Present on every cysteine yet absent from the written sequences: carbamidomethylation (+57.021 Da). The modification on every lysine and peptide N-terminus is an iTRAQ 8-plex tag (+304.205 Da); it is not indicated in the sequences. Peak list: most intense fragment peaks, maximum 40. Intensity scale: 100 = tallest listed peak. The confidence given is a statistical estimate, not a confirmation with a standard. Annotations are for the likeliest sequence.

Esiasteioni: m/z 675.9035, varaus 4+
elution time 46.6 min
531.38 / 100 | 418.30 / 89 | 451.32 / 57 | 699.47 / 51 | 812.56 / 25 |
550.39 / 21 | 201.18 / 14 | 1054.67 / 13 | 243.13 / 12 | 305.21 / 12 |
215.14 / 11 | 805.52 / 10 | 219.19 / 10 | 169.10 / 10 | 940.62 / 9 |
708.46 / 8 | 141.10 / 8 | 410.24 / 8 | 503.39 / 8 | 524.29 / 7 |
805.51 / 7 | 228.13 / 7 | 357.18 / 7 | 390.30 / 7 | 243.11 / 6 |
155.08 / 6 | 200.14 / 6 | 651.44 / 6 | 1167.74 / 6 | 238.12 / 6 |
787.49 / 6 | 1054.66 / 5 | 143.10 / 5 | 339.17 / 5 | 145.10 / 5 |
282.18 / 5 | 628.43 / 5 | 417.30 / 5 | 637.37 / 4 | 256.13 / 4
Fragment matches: 531.38 = b2+; 418.30 = b1+; 451.32 = y1+; 699.47 = b4+; 812.56 = b5+; 550.39 = y2+; 940.62 = b6+; 708.46 = y4+; 410.24 = int. PAIQ; 503.39 = a2+; 524.29 = int. PAIQN; 805.51 = y5+; 228.13 = int. NI; 357.18 = int. NIE; 390.30 = a1+; 200.14 = int. NI-CO; 651.44 = y3+; 1167.74 = b8+; 238.12 = int. PGT-H2O; 787.49 = y5-H2O+; 1054.66 = b7+; 339.17 = int. NIE-H2O; 282.18 = int. IPA; 628.43 = b3+; 637.37 = int. PAIQNI; 256.13 = int. PGT
Candidate sequences:
  LIPAIQNIEIVEGSGGPGTVK (0.99)
Calculated monoisotopic mass: 2699.5683 Da; Mass error: +6.1 ppm; Share of listed intensity explained: 79%; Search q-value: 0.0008; Protein: Bet v I/Major latex protein domain-containing protein (Ahy_B04g070188, A0A444ZFF7); Location: 34-54; Protein's organism: Arachis hypogaea; Observed mass: 2699.585 Da

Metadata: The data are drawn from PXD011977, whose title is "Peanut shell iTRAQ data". Sample species: Arachis hypogaea. Sample details: run type: fraction series; material: shell; extract: high-pH reversed-phase peptide fraction; itraq channels: mixed treatment conditions. Digest: trypsin. Analysis was carried out on TripleTOF 5600.